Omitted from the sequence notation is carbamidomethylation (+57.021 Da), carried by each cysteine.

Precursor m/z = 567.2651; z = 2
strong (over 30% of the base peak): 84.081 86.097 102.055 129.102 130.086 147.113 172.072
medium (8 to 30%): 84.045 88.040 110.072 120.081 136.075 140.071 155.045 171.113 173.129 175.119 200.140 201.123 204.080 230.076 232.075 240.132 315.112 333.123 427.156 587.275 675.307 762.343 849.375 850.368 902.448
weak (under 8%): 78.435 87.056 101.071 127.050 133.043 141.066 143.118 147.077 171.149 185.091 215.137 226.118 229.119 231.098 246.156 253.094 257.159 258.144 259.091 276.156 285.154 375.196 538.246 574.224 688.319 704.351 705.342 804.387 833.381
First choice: GNISSHDFEK 99%
Chemical formula: C48H72N14O18
Theoretical neutral mass: 1132.5149 Da
Precursor error: +0.7 ppm
Matched intensity: 59%
Cleavages seen: 7 of 9
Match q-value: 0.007
Neutral mass: 1132.516 Da
Order taken from the database: G1-N2, D7-F8
Fragment matches:
| m/z | ion |
|---|---|
| 147.113 | y1 |
| 276.156 | y2 |
| 538.246 | y4 |
| 675.307 | y5 |
| 762.343 | y6 |
| 849.375 | y7 |
| 172.072 | b2 |
| 285.154 | b3 |
| 129.102 | y1-H2O |
| 130.086 | y1-NH3 |
| 258.144 | y2-H2O |
| 155.045 | b2-NH3 |
| 257.159 | a3 |
| 427.156 | int SSHD |
| 84.045 | E-H2O immonium |
| 84.081 | K-NH3 immonium |
| 86.097 | L/I immonium |
| 87.056 | N immonium |
| 88.040 | D immonium |
| 102.055 | E immonium |
| 110.072 | H immonium |
| 120.081 | F immonium |

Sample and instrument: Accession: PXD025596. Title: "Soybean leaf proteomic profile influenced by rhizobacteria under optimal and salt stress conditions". Sample from Glycine max. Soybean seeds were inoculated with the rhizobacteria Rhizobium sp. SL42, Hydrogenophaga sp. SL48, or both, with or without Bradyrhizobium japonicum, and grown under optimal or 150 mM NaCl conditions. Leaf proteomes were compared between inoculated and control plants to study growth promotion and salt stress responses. Recorded for this sample: material: leaf; setting: growth chamber, vermiculite; time: 28 days after planting. The peptides result from digestion with trypsin. Instrument of acquisition: Q Exactive HF.